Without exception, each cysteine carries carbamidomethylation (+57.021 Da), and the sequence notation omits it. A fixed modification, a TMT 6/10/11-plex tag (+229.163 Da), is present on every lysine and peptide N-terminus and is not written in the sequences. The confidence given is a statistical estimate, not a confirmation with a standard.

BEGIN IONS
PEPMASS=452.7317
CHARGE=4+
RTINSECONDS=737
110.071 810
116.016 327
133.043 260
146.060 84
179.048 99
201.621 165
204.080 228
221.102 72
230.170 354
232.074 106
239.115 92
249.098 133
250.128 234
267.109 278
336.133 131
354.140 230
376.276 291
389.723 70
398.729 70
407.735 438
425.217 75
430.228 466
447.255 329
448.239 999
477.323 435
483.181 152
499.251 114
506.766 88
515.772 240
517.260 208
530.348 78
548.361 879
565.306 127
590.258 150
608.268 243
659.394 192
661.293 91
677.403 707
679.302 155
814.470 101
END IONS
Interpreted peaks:
* 376.276 = y1 +K
* 477.323 = y2 +T
* 548.361 = y3 +A
* 677.403 = y4 +E
* 407.735 = y5 2+ +H
* 515.772 = y7 2+ +SE
* 565.306 = y8 2+ +V
* 448.239 = b1 +W(+31.99)
* 608.268 = b2 +C
* 679.302 = b3 +A
* 530.348 = y3-H2O
* 659.394 = y4-H2O
* 398.729 = y5-H2O 2+
* 506.766 = y7-H2O 2+
* 590.258 = b2-H2O
* 661.293 = b3-H2O
* 204.080 = int(CA-CO)
* 232.074 = int(CA)
* 239.115 = int(EH-CO)
* 249.098 = int(EH-H2O)
* 267.109 = int(EH)
* 336.133 = int(SEH-H2O)
* 354.140 = int(SEH)
* 483.181 = int(SEHE)
* 110.071 = immonium H
* 133.043 = immonium C(cam)
* 230.170 = whole tag
Candidates:
1) W(+31.99)CAVSEHEATK | fairly high
Modified residues: dioxidation on W1
Precursor mass error: +0.0 ppm
Matched intensity: 77%
Bonds covered: 9 of 10
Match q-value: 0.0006
Protein match: Serotransferrin (TF, P02787)
Location: 27-37

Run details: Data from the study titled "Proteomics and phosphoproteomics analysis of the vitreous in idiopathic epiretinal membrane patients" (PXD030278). organism=Homo sapiens. Sample details: material: vitreous humor. The enzyme used for digestion was trypsin. Fragment spectra were generated by HCD and measured on Orbitrap Exploris 480.